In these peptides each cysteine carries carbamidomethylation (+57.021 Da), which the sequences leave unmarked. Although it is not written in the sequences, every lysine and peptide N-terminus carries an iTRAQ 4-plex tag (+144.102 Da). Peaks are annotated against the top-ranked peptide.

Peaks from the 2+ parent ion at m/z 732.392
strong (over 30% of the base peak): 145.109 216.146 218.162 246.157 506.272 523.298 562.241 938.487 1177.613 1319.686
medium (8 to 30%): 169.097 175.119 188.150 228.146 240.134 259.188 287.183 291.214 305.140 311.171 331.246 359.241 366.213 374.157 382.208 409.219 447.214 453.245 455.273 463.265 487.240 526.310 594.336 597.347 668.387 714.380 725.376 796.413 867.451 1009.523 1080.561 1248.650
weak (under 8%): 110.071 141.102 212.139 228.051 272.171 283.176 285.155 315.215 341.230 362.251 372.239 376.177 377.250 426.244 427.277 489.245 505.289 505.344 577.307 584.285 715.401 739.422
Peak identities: 1177.61 is y13 | 145.11 is cleaved tag | 506.27 is y5-NH3 | 216.15 is b1 | 523.30 is y5 | 938.49 is y10 | 287.18 is b2 | 1248.65 is y14 | 867.45 is y9 | 1009.52 is y11 | 455.27 is b4 | 1080.56 is y12 | 188.15 is a1 | 796.41 is y8 | 259.19 is a2 | 526.31 is b5 | 240.13 is internal-APA | 725.38 is y7 | 169.10 is internal-AP | 409.22 is y4-NH3 | 311.17 is internal-APAA | 453.25 is internal-PAAAAA | 594.34 is y6 | 382.21 is internal-PAAAA | 175.12 is y1 | 597.35 is b6 | 668.39 is b7 | 739.42 is b8 | 141.10 is internal-AP-CO | 427.28 is a4 | 426.24 is y4 | 272.17 is y2 | 577.31 is y6-NH3 | 285.16 is internal-AAAA
Possible identities:
1. AAPAAAAAMAPPGPR (90%)
Bonds covered: 13 of 14
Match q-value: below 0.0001
Species: Mus musculus
Residues whose order the peaks leave open: P12-G13

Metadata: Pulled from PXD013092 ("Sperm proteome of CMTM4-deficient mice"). Sample species: Mus musculus. Conditions of this sample: material: sperm; itraq mix: Cmtm4 knockout and wild type. Proteins were proteolysed with trypsin. Tandem mass spectra were obtained on Q Exactive.